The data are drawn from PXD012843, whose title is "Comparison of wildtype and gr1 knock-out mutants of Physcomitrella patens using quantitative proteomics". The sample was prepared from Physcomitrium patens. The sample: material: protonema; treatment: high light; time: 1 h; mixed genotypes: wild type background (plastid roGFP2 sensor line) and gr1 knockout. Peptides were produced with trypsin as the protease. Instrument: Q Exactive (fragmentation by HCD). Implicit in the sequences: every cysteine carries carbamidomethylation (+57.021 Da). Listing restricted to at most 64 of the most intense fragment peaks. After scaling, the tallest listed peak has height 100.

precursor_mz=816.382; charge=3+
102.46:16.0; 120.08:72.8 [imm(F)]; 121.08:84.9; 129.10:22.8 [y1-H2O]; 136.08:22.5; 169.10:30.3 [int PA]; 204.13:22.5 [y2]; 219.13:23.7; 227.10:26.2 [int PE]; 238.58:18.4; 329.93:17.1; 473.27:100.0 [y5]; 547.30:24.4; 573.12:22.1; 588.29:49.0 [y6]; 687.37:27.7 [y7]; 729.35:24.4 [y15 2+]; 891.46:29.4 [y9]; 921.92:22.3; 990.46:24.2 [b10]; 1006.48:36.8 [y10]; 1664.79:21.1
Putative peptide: ADGFVVQTGDPEGPADGFVDPATGK, probability 90%
Modified residues: none
Formula: C107H159N27O39
Calculated monoisotopic mass: 2446.1288 Da
Intensity explained: 63%
Backbone bonds with an ion: 7 of 24
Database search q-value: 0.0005
Protein: peptidylprolyl isomerase (LOC112286976, A0A7I4ELL7)
Location: 342-366
Taxon: Physcomitrium patens
Order not fixed by the main ion series: A1-D10, P11-A15, G17-F18, P21-T23, G24-K25